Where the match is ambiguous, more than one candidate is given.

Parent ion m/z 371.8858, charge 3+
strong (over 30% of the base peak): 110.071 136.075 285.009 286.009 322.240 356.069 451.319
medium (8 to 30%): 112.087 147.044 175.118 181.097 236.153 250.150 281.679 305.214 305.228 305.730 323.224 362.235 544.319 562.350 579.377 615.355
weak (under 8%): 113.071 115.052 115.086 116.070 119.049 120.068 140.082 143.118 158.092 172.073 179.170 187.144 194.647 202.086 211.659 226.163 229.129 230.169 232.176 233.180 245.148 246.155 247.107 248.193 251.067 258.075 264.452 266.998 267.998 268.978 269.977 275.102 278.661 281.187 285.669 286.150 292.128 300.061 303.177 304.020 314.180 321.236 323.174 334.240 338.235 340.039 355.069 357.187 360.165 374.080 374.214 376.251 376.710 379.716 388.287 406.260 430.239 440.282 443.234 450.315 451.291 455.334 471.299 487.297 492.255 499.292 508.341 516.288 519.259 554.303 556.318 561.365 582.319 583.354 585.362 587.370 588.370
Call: (tmtpro)-GHAGLAGAR, 99%
PTMs: a TMTpro tag on the N-terminus
Explained intensity: 26%
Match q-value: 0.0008
Protein: Collagen alpha-2(I) chain (COL1A2, P08123)
Protein's organism: Homo sapiens
Neutral mass: 1112.636 Da
Fragment matches: imm H = 110.071, imm R-NH3 = 112.087, y1-NH3 = 158.092, y1 = 175.118, y2-NH3 = 229.129, y2 = 246.155, b2++ = 250.150, b3++ = 285.669, y3-NH3 = 286.150, y3 = 303.177, tag ion = 305.214, b4++ = 314.180, a1 = 334.240, y4-NH3 = 357.187, b1 = 362.235, y4 = 374.214, y8++ = 376.710, a2 = 471.299, y5 = 487.297, b2 = 499.292, y6 = 544.319, y7 = 615.355

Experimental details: Species: Homo sapiens. Digestion protease: trypsin. Fragmentation was carried out by HCD, with Orbitrap Exploris 480 as the instrument.